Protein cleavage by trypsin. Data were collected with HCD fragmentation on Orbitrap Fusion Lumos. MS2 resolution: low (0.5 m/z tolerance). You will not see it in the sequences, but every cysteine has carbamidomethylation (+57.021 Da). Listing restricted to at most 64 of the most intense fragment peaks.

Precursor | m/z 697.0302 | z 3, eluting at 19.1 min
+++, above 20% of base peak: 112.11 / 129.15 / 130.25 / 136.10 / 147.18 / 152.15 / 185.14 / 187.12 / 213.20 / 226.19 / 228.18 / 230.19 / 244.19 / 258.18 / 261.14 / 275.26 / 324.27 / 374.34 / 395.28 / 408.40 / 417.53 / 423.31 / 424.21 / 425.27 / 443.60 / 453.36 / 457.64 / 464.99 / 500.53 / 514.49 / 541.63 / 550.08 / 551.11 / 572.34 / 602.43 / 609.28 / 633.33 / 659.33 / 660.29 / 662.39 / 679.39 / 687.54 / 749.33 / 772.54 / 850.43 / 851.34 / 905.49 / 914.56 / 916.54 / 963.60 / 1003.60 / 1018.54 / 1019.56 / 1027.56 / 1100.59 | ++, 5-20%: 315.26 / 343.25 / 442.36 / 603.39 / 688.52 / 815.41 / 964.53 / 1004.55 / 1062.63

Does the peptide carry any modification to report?
No, none.

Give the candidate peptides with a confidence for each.
KADEKGADVLVLTSGQTDNK
Assignment confidence: high
Close rivals: none in contention

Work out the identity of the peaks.
129.15	y(1)-H2O
147.18	y(1)
261.14	y(2)
315.26	b(3) or b(6)++
408.40	b(8)++
457.64	b(9)++
514.49	b(10)++
572.34	b(5)
662.39	y(6)
749.33	y(7)
815.41	b(8)
850.43	y(8)
851.34	y(8) 13C
914.56	b(9)
963.60	y(9)
964.53	y(9) 13C
1027.56	b(10)
1062.63	y(10)